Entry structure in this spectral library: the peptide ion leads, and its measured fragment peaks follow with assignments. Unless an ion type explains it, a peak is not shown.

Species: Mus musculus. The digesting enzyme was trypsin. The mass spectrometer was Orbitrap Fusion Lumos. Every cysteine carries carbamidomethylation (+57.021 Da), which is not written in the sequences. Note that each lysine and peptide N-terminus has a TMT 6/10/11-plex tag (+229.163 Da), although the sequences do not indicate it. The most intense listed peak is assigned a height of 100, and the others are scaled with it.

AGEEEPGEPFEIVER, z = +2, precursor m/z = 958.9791
1. {155.082, 13} <int. PG>
2. {158.093, 10} <y1-NH3>
3. {175.119, 86} <y1>
4. {187.072, 12} <int. GE>
5. {217.134, 36} <int. PF-CO>
6. {230.171, 100} <cleaved tag>
7. {245.129, 40} <int. PF>
8. {273.213, 30} <a1>
9. {277.119, 10} <int. FE>
10. {284.125, 40} <int. EPG>
11. {287.136, 10} <y2-NH3>
12. {301.208, 35} <b1>
13. {304.162, 10} <y2>
14. {358.230, 22} <b2>
15. {374.172, 86} <int. EPF>
16. {403.231, 14} <y3>
17. {459.278, 27} <a3>
18. {487.253, 17} <int. PFEI>
19. {487.273, 40} <b3>
20. {516.315, 38} <y4>
21. {586.325, 9} <int. PFEIV>
22. {588.320, 33} <a4>
23. {616.315, 62} <b4>
24. {657.289, 19} <int. PGEPFE>
25. {717.363, 38} <a5>
26. {745.358, 98} <b5>
27. {872.452, 11} <y7-NH3>
28. {889.479, 80} <y7>
29. {899.432, 23} <b7>
30. {1000.480, 29} <a8>
31. {1028.475, 72} <b8>
32. {1172.596, 79} <y10>
33. {1301.640, 10} <y11>
34. {1401.640, 11} <b11>
35. {1616.743, 11} <y14>
P(correct): 99%

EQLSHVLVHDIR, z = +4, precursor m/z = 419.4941
1. {158.093, 9} <y1-NH3>
2. {175.119, 48} <y1>
3. {197.104, 8} <int. SH-CO>
4. {201.124, 14} <int. LS>
5. {225.098, 31} <int. SH>
6. {230.171, 88} <cleaved tag>
7. {253.094, 18} <int. HD>
8. {270.649, 13} <y4²⁺>
9. {271.177, 8} <y2-NH3>
10. {288.203, 100} <y2>
11. {324.168, 12} <int. SHV>
12. {331.218, 23} <a1>
13. {359.213, 55} <b1>
14. {403.231, 19} <y3>
15. {412.727, 19} <b5²⁺>
16. {459.277, 16} <a2>
17. {465.245, 9} <int. LVHD>
18. {487.272, 51} <b2>
19. {600.356, 19} <b3>
20. {639.358, 13} <y5>
21. {669.379, 10} <b4-H2O>
22. {687.389, 25} <b4>
23. {752.442, 13} <y6>
P(correct): 99%

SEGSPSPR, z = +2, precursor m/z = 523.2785
1. {158.093, 20} <y1-NH3>
2. {175.119, 81} <y1>
3. {185.092, 8} <int. SP>
4. {230.171, 100} <cleaved tag>
5. {255.146, 76} <y2-NH3>
6. {272.172, 39} <y2>
7. {317.203, 13} <b1>
8. {439.230, 13} <y4-NH3>
9. {446.245, 14} <b2>
10. {456.257, 15} <y4>
11. {503.267, 21} <b3>
12. {514.273, 13} <prec-H2O²⁺>
13. {562.304, 24} <a4>
14. {572.288, 16} <b4-H2O>
15. {590.299, 71} <b4>
16. {600.311, 35} <y6>
17. {729.353, 11} <y7>
18. {746.389, 30} <a6>
19. {756.373, 14} <b6-H2O>
20. {774.384, 42} <b6>
P(correct): 99%